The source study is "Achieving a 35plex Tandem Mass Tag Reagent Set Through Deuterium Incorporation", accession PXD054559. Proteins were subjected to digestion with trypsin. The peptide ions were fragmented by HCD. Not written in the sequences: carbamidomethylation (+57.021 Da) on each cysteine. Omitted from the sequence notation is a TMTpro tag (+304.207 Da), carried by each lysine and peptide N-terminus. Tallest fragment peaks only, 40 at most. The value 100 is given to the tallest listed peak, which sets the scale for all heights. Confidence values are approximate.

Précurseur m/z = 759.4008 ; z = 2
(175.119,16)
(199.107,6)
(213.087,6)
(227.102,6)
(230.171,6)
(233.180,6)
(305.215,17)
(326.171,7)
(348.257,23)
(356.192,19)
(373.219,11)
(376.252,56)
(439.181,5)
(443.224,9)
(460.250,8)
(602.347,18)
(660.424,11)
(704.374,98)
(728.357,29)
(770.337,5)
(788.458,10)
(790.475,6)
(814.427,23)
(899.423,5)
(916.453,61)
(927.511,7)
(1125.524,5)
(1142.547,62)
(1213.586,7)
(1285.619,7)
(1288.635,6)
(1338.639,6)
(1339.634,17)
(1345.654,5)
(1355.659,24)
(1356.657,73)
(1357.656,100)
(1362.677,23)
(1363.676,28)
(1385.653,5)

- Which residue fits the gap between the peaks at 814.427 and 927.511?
  Measured gap 113.084 versus residue mass 113.084: a match to leucine or isoleucine (L/I).

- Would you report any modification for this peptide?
  Modifications to report: none.

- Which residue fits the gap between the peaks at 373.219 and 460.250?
  The interval measures 87.031 and matches serine (S), residue mass 87.032.

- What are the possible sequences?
  1) APEPDLMSPTR	0.99

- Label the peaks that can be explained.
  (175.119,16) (y1)
(199.107,6) (internal PT)
(213.087,6) (internal PD)
(227.102,6) (internal PE)
(230.171,6) (none)
(233.180,6) (none)
(305.215,17) (whole tag)
(326.171,7) (internal PDL)
(348.257,23) (a1)
(356.192,19) (y3-NH3)
(373.219,11) (y3)
(376.252,56) (b1)
(439.181,5) (internal PEPD)
(443.224,9) (y4-NH3)
(460.250,8) (y4)
(602.347,18) (b3)
(660.424,11) (none)
(704.374,98) (y6)
(728.357,29) (none)
(770.337,5) (none)
(788.458,10) (none)
(790.475,6) (none)
(814.427,23) (b5)
(899.423,5) (y8-NH3)
(916.453,61) (y8)
(927.511,7) (b6)
(1125.524,5) (y10-NH3)
(1142.547,62) (y10)
(1213.586,7) (none)
(1285.619,7) (none)
(1288.635,6) (none)
(1338.639,6) (none)
(1339.634,17) (none)
(1345.654,5) (none)
(1355.659,24) (none)
(1356.657,73) (none)
(1357.656,100) (none)
(1362.677,23) (none)
(1363.676,28) (none)
(1385.653,5) (none)